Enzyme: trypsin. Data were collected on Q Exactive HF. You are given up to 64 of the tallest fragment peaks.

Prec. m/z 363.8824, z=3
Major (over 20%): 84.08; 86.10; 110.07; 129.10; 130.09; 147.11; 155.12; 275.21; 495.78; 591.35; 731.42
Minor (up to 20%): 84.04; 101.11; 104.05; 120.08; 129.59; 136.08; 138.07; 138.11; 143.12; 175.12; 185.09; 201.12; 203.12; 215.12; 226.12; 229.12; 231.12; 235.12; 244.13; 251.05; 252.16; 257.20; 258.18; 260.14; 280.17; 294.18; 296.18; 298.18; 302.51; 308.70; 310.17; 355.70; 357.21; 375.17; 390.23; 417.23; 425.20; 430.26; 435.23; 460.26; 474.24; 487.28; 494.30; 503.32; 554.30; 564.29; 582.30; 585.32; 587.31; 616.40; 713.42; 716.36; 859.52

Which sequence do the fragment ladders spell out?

The uncharged mass of the precursor at m/z 363.8824 (3+) is 1088.625 Da.

y-ion series, C-terminus onward, starting at 19.018 (water plus a proton):
y1 147.11: +128.09 = K
y2 275.21: +128.10 = K
y3 390.23: +115.02 = D
y4 503.32: +113.09 = L/I
y5 616.40: +113.08 = L/I
y6 731.42: +115.02 = D
y7 859.52: +128.10 = K
From the final y ion to the full peptide (MH+): 230.11 = a gap (could be M + V, in either order)

Series: b; read from: N-terminus; start: a proton (1.007):
b2 231.12: +230.11 = a gap (could be M + V, in either order)
b4 474.24: +243.12 = a gap (could be D + K, or G + W, or R + S, in either order)

These singly charged ions give only part of the sequence: (230.11 Da)KDLLDKK. L stands for leucine or isoleucine, which have the same mass.

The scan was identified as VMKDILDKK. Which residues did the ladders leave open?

VM accounts for the 230.11 gap (calc. 230.109).
Total: 1088.626 Da calculated, 1088.625 Da from the precursor.

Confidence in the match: confident, 99%
Annotated peaks: 129.10 y1-H2O; 86.10 Imm-L/I; 84.08 Imm-K-NH3; 147.11 y1; 731.42 y6; 275.21 y2; 130.09 y1-NH3; 495.78 y8²⁺; 203.12 a2; 390.23 y3; 104.05 Imm-M; 430.26 y7²⁺; 503.32 y4; 375.17 MKD internal; 474.24 b4; 357.21 y6-H2O²⁺; 616.40 y5; 859.52 y7; 129.59 y2-NH3²⁺; 713.42 y6-H2O; 257.20 y2-H2O; 138.11 y2²⁺; 252.16 y4²⁺; 308.70 y5²⁺; 101.11 Imm-K; 231.12 b2; 258.18 y2-NH3